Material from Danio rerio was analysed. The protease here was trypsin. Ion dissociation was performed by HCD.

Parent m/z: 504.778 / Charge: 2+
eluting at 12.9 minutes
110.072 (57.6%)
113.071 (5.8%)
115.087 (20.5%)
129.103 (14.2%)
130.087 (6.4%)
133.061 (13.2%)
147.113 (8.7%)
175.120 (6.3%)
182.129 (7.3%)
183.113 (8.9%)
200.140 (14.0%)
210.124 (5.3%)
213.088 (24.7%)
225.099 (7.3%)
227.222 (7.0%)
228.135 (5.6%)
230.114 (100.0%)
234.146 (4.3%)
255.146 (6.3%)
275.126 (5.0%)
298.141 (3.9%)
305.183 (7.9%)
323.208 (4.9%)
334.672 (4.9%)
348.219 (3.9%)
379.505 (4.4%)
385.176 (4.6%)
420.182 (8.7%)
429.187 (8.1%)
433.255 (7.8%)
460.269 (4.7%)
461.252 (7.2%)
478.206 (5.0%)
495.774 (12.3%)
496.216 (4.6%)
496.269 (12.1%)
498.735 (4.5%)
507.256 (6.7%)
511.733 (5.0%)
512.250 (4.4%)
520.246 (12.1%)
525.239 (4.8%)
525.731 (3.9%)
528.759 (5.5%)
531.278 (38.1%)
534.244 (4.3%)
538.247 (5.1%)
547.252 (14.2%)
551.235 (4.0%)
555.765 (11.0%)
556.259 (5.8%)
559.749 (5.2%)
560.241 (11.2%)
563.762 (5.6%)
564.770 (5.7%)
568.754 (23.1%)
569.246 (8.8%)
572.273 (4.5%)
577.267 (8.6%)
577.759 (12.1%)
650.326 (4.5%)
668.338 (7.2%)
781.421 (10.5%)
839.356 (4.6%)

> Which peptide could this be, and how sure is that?
QVLHPEASK (near certain)

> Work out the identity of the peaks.
immonium H = 110.072, y1-H2O = 129.103, y1-NH3 = 130.087, y1 = 147.113, a2 = 200.140, b2-H2O = 210.124, b2 = 228.135, y2 = 234.146, PEA internal = 298.141, y3 = 305.183, b3-H2O = 323.208, y6^2 = 334.672, PEAS internal = 385.176, b4-H2O = 460.269, b4-NH3 = 461.252, parent-H2O^2 = 495.774, parent-NH3^2 = 496.269, y5 = 531.278, y6-H2O = 650.326, y6 = 668.338, y7 = 781.421